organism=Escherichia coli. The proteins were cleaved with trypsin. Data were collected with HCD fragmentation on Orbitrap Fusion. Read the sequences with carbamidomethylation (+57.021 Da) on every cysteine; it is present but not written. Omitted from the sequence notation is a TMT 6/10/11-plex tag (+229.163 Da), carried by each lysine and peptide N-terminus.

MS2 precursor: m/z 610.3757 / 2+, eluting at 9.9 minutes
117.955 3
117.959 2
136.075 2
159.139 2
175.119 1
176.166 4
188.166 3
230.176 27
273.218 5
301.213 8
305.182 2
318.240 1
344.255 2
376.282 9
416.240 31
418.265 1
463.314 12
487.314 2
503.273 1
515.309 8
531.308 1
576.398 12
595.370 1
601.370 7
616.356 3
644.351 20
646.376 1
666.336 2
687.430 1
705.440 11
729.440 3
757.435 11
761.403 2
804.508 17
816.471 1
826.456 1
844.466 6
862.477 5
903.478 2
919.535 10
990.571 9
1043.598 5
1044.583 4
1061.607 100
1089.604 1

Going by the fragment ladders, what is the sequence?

With m/z 610.3757 and charge 2+, the precursor has a neutral mass of 1218.737 Da.

y ions read from the C-terminal end; the starting point is water plus a proton (19.018):
y1 376.282: +357.264 = K(+229.16)
y2 463.314: +87.032 = S
y3 576.398: +113.084 = L/I
y4 705.440: +129.042 = E
y5 804.508: +99.068 = V
y6 919.535: +115.027 = D
Beyond the last y ion, up to the whole peptide (MH+): 300.21 = A with the terminal +229.16

b-ion series, N-terminus onward, starting at 1.007 (a proton):
b1 301.213: +300.206 = A with the terminal +229.16
b2 416.240: +115.027 = D
b3 515.309: +99.069 = V
b4 644.351: +129.042 = E
b5 757.435: +113.084 = L/I
b6 844.466: +87.031 = S
Subtract the last b ion from the whole peptide (MH+, less water): 357.27 = K(+229.16)

Peptide match ADVELSK; calc. mass 1218.723 Da. The masses do not tell L from I, so that choice is not read from the ladders.

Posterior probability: 99%
What each peak is:
376.282 y1+
463.314 y2+
576.398 y3+
705.440 y4+
804.508 y5+
919.535 y6+
301.213 b1+
416.240 b2+
515.309 b3+
644.351 b4+
757.435 b5+
844.466 b6+
687.430 y4-H2O+
826.456 b6-H2O+
273.218 a1+
487.314 a3+
616.356 a4+
729.440 a5+
816.471 a6+
601.370 parent-H2O++